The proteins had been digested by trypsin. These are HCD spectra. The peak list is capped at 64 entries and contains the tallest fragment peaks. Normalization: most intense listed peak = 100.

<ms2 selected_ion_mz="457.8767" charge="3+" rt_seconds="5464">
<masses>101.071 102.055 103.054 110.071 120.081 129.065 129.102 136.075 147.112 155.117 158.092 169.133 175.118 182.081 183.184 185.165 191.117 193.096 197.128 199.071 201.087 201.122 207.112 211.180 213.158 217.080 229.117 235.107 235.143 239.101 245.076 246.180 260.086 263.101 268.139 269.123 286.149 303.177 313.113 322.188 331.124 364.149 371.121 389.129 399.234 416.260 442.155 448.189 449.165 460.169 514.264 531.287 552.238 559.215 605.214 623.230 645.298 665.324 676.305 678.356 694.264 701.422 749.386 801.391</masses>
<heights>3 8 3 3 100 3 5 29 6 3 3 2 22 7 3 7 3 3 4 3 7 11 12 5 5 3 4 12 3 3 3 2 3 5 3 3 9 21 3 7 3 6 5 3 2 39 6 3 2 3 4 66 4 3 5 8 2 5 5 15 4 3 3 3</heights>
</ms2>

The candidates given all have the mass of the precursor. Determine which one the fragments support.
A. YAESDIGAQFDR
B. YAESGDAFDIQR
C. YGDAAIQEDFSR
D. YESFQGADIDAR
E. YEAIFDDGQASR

B, i.e. YAESGDAFDIQR.

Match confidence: 0.99
Assignments: y1 175.118, y2 303.177, y3 416.260, y4 531.287, y5 678.356, y6 749.386, b2 235.107, b3 364.149, b6 623.230, b7 694.264, y1-17 158.092, y2-17 286.149, y3-17 399.234, y4-17 514.264, b6-18 605.214, a2 207.112, int. ES-18 199.071, int. AE 201.087, int. DI-28 201.122, int. ES 217.080, int. DI 229.117, int. SGD 260.086, int. FD 263.101, int. SGDA 331.124, int. ESGD 389.129, int. DAFD 449.165, immonium Q 101.071, immonium E 102.055, immonium F 120.081, immonium Y 136.075